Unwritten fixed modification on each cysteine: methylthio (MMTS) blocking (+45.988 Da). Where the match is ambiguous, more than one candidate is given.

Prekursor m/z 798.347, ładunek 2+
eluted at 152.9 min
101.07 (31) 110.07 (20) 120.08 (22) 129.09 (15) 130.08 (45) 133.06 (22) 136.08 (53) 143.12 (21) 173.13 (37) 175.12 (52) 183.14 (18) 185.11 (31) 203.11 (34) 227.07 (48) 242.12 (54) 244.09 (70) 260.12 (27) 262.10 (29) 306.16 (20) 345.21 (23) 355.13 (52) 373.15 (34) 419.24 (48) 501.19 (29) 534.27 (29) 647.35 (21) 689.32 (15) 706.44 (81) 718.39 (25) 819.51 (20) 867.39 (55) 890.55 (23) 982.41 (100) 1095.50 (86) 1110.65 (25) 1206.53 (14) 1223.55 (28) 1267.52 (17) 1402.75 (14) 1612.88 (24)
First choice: [+42.0106]-SDQQLDCALDLMR
Match probability: 99%
Competing matches: -
Modified residues: acetylation on the N-terminus | Formula: C63H106N18O24S3 | Intensity explained: 39% | Cleavages seen: 9 of 12 | Protein match: F-actin-capping protein subunit beta isoforms 1 and 2 (CAPZB, P14315) | Species: Gallus gallus | Measured neutral mass: 1594.679 Da | Residues the ladder does not order: S1-Q3, M12-R13
What each peak is:
- y8+, 982.41
- y9+, 1095.50
- int(DQ), 244.09
- y7+, 867.39
- y3+, 419.24
- immonium Q, 101.07
- b4+, 501.19
- y4+, 534.27
- y10+, 1223.55
- y6+, 718.39
- y5+, 647.35
- y2+, 306.16
- y10-NH3+, 1206.53

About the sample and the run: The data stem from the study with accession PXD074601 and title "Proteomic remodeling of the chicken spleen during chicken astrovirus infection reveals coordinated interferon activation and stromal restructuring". The sample analysed here came from Gallus gallus. Experimental condition: strain: specific-pathogen-free White Leghorn; material: spleen; time: 4 days post-infection. Proteolysis: trypsin. The spectra were recorded on Q Exactive.